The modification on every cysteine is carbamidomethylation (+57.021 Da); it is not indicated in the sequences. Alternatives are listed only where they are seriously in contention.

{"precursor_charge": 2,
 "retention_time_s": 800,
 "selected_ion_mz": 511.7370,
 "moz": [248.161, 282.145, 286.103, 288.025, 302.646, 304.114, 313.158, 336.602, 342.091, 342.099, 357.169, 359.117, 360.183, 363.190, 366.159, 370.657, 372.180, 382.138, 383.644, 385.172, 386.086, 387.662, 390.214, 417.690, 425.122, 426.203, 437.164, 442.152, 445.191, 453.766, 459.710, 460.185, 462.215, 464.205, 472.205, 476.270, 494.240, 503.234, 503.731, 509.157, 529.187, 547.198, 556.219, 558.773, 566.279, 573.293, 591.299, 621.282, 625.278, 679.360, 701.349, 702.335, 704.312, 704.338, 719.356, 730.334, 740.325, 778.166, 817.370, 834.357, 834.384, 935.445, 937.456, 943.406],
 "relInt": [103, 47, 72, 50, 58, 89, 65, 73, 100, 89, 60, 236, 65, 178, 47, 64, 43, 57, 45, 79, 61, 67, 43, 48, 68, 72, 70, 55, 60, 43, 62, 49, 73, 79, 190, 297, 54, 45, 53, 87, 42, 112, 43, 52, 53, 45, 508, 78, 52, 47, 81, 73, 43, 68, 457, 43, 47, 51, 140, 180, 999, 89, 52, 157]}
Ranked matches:
- STDQDLDTK (prob. 99%)
Modifications: none
Chemical formula: C40H67N11O20
Calculated mass: 1021.4564 Da
Precursor error: +3.0 ppm
Share of listed intensity explained: 55%
Backbone bonds with an ion: 7 of 8
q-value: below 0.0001
Order not fixed by the main ion series: T8-K9
Identified fragments: y2 (248.161); b3-H2O (286.103); b3 (304.114); y6(2+) (360.183); y3 (363.190); y7(2+) (417.690); internal DLDT (445.191); y8-NH3(2+) (459.710); internal DQDL (472.205); y4 (476.270); b5-H2O (529.187); b5 (547.198); y5-H2O (573.293); y5 (591.299); y6-H2O (701.349); y6-NH3 (702.335); y6 (719.356); y7-NH3 (817.370); y7 (834.384); y8 (935.445)

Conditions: The origin of the sample is Caulobacter vibrioides NA1000. Experimental condition: strain: NA1000; material: whole cells. The protein sample was treated with trypsin for digestion. Instrument for these spectra: timsTOF Pro.